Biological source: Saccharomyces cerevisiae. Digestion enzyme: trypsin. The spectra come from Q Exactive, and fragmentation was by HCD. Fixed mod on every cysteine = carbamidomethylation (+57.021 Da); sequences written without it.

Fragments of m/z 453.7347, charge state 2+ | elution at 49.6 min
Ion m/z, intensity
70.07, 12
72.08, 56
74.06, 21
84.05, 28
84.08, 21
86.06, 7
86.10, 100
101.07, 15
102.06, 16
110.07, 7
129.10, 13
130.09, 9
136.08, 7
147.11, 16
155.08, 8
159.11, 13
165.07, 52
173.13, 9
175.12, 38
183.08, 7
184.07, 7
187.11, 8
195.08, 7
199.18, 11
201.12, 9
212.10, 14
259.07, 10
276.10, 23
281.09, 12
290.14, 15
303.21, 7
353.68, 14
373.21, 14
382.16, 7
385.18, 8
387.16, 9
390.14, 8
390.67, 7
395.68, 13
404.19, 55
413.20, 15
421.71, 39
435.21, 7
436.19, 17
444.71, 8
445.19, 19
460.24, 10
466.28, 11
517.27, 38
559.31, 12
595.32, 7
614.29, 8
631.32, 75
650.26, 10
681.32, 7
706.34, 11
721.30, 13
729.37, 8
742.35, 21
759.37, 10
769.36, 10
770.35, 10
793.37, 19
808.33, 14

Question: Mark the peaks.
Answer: 70.07 imm P, 72.08 imm V, 84.05 imm E-H2O, 84.08 imm K-NH3, 86.10 imm L/I, 102.06 imm E, 129.10 y1-H2O, 130.09 y1-NH3, 147.11 y1, 173.13 a2, 201.12 b2, 353.68 y6^2, 373.21 y3, 460.24 y4, 559.31 y5, 631.32 b6, 706.34 y6, 742.35 b7-H2O, 793.37 y7

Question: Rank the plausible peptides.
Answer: ISM(ox)VSPEK [secure, 99%]